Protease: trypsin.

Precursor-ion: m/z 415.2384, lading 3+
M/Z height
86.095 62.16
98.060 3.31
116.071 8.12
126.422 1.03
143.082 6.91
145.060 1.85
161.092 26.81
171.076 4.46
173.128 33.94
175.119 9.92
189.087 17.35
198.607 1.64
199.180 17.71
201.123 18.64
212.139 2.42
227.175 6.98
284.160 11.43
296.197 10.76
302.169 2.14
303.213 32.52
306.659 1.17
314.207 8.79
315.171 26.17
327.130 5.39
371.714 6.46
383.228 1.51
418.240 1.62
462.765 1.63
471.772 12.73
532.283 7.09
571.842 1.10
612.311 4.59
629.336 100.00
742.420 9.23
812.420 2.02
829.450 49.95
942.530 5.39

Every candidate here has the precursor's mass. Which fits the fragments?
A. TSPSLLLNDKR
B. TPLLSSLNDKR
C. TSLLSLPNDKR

It's C: TSLLSLPNDKR.

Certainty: 99%
Ion assignments:
m/z 175.119: y_1
m/z 303.213: y_2
m/z 418.240: y_3
m/z 532.283: y_4
m/z 629.336: y_5
m/z 315.171: y_5++
m/z 742.420: y_6
m/z 371.714: y_6++
m/z 829.450: y_7
m/z 942.530: y_8
m/z 471.772: y_8++
m/z 189.087: b_2
m/z 302.169: b_3
m/z 612.311: y_5-NH3
m/z 306.659: y_5-NH3++
m/z 812.420: y_7-NH3
m/z 462.765: y_8-H2O++
m/z 171.076: b_2-H2O
m/z 284.160: b_3-H2O
m/z 161.092: a_2
m/z 173.128: internal-SL-CO
m/z 199.180: internal-LL-CO
m/z 201.123: internal-SL
m/z 227.175: internal-LL
m/z 296.197: internal-SLL-H2O
m/z 314.207: internal-SLL
m/z 327.130: internal-PND
m/z 86.095: imm L/I